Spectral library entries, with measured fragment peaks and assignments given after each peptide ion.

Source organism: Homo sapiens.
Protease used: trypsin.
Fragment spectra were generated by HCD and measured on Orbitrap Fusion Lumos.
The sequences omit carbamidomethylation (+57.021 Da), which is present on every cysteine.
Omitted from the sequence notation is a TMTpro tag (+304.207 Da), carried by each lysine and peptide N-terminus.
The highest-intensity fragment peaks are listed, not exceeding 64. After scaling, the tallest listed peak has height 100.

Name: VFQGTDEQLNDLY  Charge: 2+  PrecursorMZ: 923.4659
120.081; 4 (immonium F),
178.402; 18,
178.409; 100,
201.123; 9,
202.082; 3,
217.081; 5,
230.077; 9,
230.170; 5,
240.097; 7,
245.076; 12,
256.092; 6,
295.165; 4 (y2),
305.214; 7 (tag ion),
326.134; 6,
343.161; 22 (int. LND),
368.719; 5,
373.135; 5 (int. DEQ),
376.288; 8 (a1),
392.246; 4,
402.161; 4 (int. QGTD),
404.283; 45 (b1),
419.243; 3,
453.209; 5,
454.192; 3,
467.751; 8,
532.274; 6,
532.774; 6,
540.784; 3,
551.351; 28 (b2),
587.797; 3,
596.801; 4,
661.851; 3,
662.350; 9,
679.410; 36 (b3),
736.431; 13 (b4),
757.369; 19,
776.884; 4,
782.497; 3,
792.485; 4,
809.487; 5 (a5),
810.492; 12,
837.478; 19 (b5),
882.977; 9,
905.567; 4,
929.477; 5,
934.494; 4 (b6-H2O),
952.506; 24 (b6),
992.563; 4,
1054.557; 4,
1081.548; 20 (b7),
1082.551; 25 (b7 isotope),
1088.612; 11,
1089.616; 19,
1090.616; 24,
1098.571; 3,
1099.575; 5,
1181.608; 3 (a8),
1182.616; 4 (a8 isotope),
1192.596; 3,
1209.605; 18 (b8),
1210.609; 28,
1322.695; 4 (b9),
1552.761; 3,
1821.163; 3
How sure: near certain

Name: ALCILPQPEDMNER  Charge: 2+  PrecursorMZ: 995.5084
110.666; 2,
175.119; 5 (y1),
178.407; 100,
184.234; 1,
199.785; 2,
230.170; 4,
262.086; 3,
305.213; 4 (tag ion),
348.256; 3 (a1),
356.494; 1,
371.327; 1,
376.251; 12 (b1),
379.626; 1,
434.256; 3,
451.320; 6,
461.341; 2 (a2),
470.536; 1,
489.335; 5 (b2),
549.244; 13 (y4),
550.388; 2,
621.370; 2 (a3),
622.376; 2,
629.797; 2,
637.420; 5,
649.365; 8 (b3),
664.270; 3 (y5),
666.893; 4,
693.181; 2,
734.453; 4 (a4),
736.488; 2,
762.449; 12 (b4),
781.402; 2,
799.414; 4,
818.875; 2,
847.536; 2 (a5),
873.338; 3 (y7-NH3),
875.533; 14 (b5),
890.365; 4 (y7),
891.367; 4 (y7 isotope),
929.483; 2,
951.512; 2,
987.492; 2,
1075.525; 4,
1099.451; 2,
1100.642; 2 (b7),
1101.647; 3,
1115.475; 15 (y9),
1116.478; 22,
1228.560; 4 (y10),
1229.561; 8,
1237.691; 6,
1279.966; 2,
1318.350; 1,
1342.644; 2,
1501.667; 2 (y12),
1502.679; 7,
1615.764; 6,
1686.792; 2,
1766.976; 2,
1821.903; 6,
1829.858; 6,
1830.870; 7,
1833.873; 5,
1835.886; 7
How sure: near certain

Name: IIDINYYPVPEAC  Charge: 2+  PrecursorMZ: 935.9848
136.076; 28 (immonium Y),
162.022; 3,
169.133; 8 (int. PV-CO),
178.399; 5,
178.404; 66,
178.411; 81,
179.048; 27 (y1),
197.128; 3 (int. PV),
199.107; 25 (int. PE-CO),
227.102; 48 (int. PE),
230.170; 2,
250.085; 56 (y2),
256.129; 2,
298.139; 46 (int. PEA),
305.214; 7 (tag ion),
327.166; 2,
361.117; 6 (y3-H2O),
379.128; 4 (y3),
380.252; 2,
389.112; 2,
390.303; 12 (a1),
418.298; 30 (b1),
419.243; 3,
451.319; 5,
454.761; 3,
458.170; 8 (y4-H2O),
476.180; 100 (y4),
490.280; 4,
490.781; 4,
503.352; 3,
519.306; 3,
531.383; 17 (b2),
555.303; 3,
637.384; 2,
646.409; 48 (b3),
672.301; 6 (y6),
731.499; 4 (a4),
759.493; 21 (b4),
845.541; 4 (a5),
873.536; 52 (b5),
908.514; 3,
909.519; 4,
980.552; 3,
981.514; 3,
1008.604; 13 (a6),
1009.607; 14 (a6 isotope),
1036.598; 42 (b6),
1037.601; 47 (b6 isotope),
1108.594; 2,
1109.596; 4,
1110.598; 5,
1155.646; 2,
1171.666; 6 (a7),
1172.669; 11,
1182.647; 3,
1183.635; 3,
1199.661; 21 (b7),
1200.664; 38,
1222.687; 2,
1296.720; 3 (b8),
1297.719; 5,
1395.775; 3 (b9),
1396.784; 6,
1820.561; 3
How sure: near certain

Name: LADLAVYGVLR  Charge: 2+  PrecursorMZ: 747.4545
149.449; 5,
149.464; 6,
149.474; 8,
149.479; 6,
149.483; 8,
149.489; 9,
149.493; 8,
149.498; 11,
149.503; 8,
149.508; 18,
149.513; 17,
149.518; 28,
149.523; 33,
149.528; 28,
149.533; 74,
149.539; 87,
149.545; 42,
149.549; 29,
149.555; 35,
149.560; 19,
149.565; 19,
149.570; 11,
149.574; 10,
149.579; 11,
149.584; 8,
149.589; 11,
149.594; 6,
149.599; 8,
149.604; 5,
149.609; 6,
149.614; 6,
149.624; 6,
175.118; 19 (y1),
178.400; 5,
178.405; 44,
178.415; 5,
230.169; 7,
271.176; 8 (y2-NH3),
305.214; 7 (tag ion),
390.303; 8 (a1),
394.745; 6,
418.298; 18 (b1),
489.335; 6 (b2),
604.362; 20 (b3),
717.446; 10 (b4),
777.461; 7 (y7),
788.483; 23 (b5),
887.551; 16 (b6),
890.544; 60 (y8),
1005.571; 11 (y9),
1076.608; 28 (y10),
1107.635; 9 (b8),
1189.691; 7,
1261.728; 8,
1264.737; 11,
1315.739; 11,
1321.759; 7,
1331.767; 17,
1332.765; 100,
1336.774; 28,
1337.778; 44,
1338.782; 60,
1339.782; 66,
1361.762; 6
How sure: near certain

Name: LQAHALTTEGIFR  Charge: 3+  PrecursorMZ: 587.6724
110.071; 90 (immonium H),
120.081; 9 (immonium F),
158.092; 3 (y1-NH3),
175.119; 17 (y1),
178.404; 26,
178.411; 22,
181.108; 10 (int. AH-CO),
190.097; 3,
209.103; 10 (int. AH),
230.170; 3,
280.140; 3 (int. AHA),
288.119; 3 (int. TEG),
304.176; 3 (y2-H2O),
305.160; 10 (y2-NH3),
305.214; 6 (tag ion),
322.188; 3 (y2),
355.220; 5,
363.733; 65,
377.730; 75 (b4++),
390.304; 3 (a1),
399.251; 7,
404.283; 4,
413.249; 41 (b5++),
418.299; 21 (b1),
435.325; 6,
451.320; 10,
455.793; 2,
469.791; 7 (b6++),
491.315; 3,
492.293; 20 (y4),
508.342; 3,
511.310; 8 (b7-H2O++),
518.363; 4 (a2),
546.357; 49 (b2),
572.808; 3 (y10++),
573.311; 3 (y10++ isotope),
589.400; 12 (a3),
598.389; 3,
616.393; 3,
617.394; 100 (b3),
619.374; 8,
621.335; 9 (y5),
633.354; 5,
664.371; 2,
722.383; 22 (y6),
746.436; 4,
754.453; 4 (b4),
760.387; 3,
779.405; 4,
800.935; 3,
801.436; 4,
803.944; 3,
805.419; 2 (y7-H2O),
823.430; 53 (y7),
892.489; 2,
918.504; 4 (y8-H2O),
936.514; 53 (y8),
964.529; 3,
989.540; 3 (y9-H2O),
1007.551; 54 (y9),
1144.610; 10 (y10),
1215.646; 5 (y11),
1216.649; 7 (y11 isotope),
1344.707; 3
How sure: near certain